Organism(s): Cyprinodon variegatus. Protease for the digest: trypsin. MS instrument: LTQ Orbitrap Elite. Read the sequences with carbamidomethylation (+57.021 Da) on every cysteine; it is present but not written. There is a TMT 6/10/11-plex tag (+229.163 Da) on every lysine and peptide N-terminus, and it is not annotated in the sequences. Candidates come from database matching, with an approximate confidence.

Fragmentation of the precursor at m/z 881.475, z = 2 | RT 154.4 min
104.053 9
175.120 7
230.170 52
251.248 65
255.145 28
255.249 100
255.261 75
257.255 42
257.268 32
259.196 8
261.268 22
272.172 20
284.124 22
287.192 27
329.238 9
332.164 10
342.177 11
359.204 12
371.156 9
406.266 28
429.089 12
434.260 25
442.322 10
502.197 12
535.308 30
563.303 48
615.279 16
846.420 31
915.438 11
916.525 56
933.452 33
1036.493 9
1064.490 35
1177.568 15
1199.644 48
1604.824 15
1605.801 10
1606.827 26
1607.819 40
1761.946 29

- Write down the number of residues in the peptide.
  The peptide has 14 residues.

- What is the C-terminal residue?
  That is arginine (R).

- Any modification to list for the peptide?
  No, there is none to report.

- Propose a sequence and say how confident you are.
  GFEPADSMLLLSPR
Confidence in the match: secure
Could also be: nothing close

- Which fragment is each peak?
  {"104.053": "M immonium", "175.120": "y1", "230.170": "intact tag", "255.145": "y2-NH3", "259.196": "a1", "272.172": "y2", "284.124": "internal PAD", "287.192": "b1", "332.164": "internal SML", "342.177": "y3-NH3", "359.204": "y3", "371.156": "internal PADS", "406.266": "a2", "434.260": "b2", "502.197": "internal PADSM", "535.308": "a3", "563.303": "b3", "615.279": "internal PADSML", "846.420": "b6", "915.438": "b7-H2O", "916.525": "y8", "933.452": "b7", "1036.493": "a8", "1064.490": "b8", "1177.568": "b9", "1199.644": "y11", "1761.946": "precursor"}

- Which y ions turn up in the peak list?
  y1, y2, y3, y8 and y11.